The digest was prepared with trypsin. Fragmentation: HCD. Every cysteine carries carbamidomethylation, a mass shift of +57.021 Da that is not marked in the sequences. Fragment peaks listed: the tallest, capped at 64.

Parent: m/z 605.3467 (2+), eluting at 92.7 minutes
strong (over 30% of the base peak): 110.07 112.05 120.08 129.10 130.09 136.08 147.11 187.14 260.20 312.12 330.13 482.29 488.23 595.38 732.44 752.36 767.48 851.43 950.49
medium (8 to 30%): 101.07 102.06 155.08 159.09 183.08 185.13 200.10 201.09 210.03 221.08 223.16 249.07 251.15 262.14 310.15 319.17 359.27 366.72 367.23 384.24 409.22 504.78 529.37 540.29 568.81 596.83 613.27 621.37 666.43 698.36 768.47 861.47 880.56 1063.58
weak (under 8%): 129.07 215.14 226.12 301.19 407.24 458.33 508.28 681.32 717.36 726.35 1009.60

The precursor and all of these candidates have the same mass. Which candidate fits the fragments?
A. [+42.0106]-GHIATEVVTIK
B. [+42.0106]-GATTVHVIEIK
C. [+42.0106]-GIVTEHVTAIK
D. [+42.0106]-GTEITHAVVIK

Choice D, [+42.0106]-GTEITHAVVIK.

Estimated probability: 0.99
Matched peaks: imm. E (102.06); imm. H (110.07); y(1)-H2O (129.10); y(1)-NH3 (130.09); y(1) (147.11); b(2)-H2O (183.08); int IT-CO (187.14); b(2) (201.09); int IT (215.14); y(2) (260.20); int THA (310.15); b(3)-H2O (312.12); b(3) (330.13); y(3) (359.27); y(7)²⁺ (384.24); int HAVV (407.24); int THAV (409.22); y(4) (458.33); y(5) (529.37); p-NH3²⁺ (596.83); y(6) (666.43); b(6) (681.32); b(7) (752.36); y(7) (767.48); b(8) (851.43); y(8) (880.56); b(9) (950.49); y(9) (1009.60); b(10) (1063.58)